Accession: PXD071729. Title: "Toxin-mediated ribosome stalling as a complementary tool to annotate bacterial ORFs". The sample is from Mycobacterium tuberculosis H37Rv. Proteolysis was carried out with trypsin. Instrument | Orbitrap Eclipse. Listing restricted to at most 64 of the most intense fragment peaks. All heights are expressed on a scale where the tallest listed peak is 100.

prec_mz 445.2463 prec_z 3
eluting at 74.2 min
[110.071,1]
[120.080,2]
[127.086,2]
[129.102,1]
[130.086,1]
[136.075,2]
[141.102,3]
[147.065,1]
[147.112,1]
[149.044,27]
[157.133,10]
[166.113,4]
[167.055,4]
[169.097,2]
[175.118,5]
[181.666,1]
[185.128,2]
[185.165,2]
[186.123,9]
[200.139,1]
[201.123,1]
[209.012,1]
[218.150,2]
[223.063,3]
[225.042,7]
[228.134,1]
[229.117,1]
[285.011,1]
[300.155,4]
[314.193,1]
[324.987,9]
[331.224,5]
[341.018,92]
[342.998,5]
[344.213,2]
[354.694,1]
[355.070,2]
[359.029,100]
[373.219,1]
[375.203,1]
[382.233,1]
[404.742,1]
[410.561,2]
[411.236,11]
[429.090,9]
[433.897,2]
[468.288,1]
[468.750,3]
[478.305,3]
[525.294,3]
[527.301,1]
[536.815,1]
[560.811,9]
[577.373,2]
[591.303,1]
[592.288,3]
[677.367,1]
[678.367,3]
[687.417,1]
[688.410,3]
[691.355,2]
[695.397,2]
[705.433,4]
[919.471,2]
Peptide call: NVALDLVYDRR
Confidence in the match: 99%
Also possible: none
Modifications: none | Chemical formula: C58H96N18O18 | Calculated mass: 1332.7150 Da | Share of listed intensity explained: 15% | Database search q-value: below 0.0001 | Taxon: Mycobacterium tuberculosis | Order not fixed by the main ion series: N1-V2, V7-D9
Peak annotations: 411.236 = y6(2+) | 186.123 = a2 | 560.811 = y9(2+) | 175.118 = y1 | 331.224 = y2 | 166.113 = y2(2+) | 468.750 = y7(2+) | 592.288 = y4-NH3 | 525.294 = y8(2+) | 691.355 = y5-NH3 | 919.471 = y7-NH3 | 136.075 = Y immonium | 314.193 = y2-NH3 | 354.694 = y5(2+) | 591.303 = y4-H2O